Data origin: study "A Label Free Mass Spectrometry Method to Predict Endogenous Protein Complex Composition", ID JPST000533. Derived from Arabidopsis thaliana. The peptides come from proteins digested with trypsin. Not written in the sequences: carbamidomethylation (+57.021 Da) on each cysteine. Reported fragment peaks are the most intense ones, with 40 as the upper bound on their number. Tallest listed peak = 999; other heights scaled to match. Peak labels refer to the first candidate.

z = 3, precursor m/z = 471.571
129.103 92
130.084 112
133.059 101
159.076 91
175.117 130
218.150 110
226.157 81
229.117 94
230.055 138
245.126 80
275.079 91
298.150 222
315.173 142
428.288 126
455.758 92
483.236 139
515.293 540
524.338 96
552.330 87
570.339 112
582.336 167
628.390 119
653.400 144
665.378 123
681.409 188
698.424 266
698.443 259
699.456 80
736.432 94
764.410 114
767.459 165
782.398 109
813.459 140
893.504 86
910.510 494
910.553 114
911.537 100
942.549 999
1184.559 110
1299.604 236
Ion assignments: 218.150 -> y2 | 428.288 -> y4 | 698.424 -> y6 | 813.459 -> y7 | 910.510 -> y8 | 455.758 -> y8^2+ | 1299.604 -> y11 | 229.117 -> b2 | 129.103 -> y1-H2O | 681.409 -> y6-NH3
Shortlist:
1. LDCNPDNRPLAK | 99%
Intensity explained: 27%; Bonds covered: 7 of 11; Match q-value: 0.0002; Neutral mass: 1411.691 Da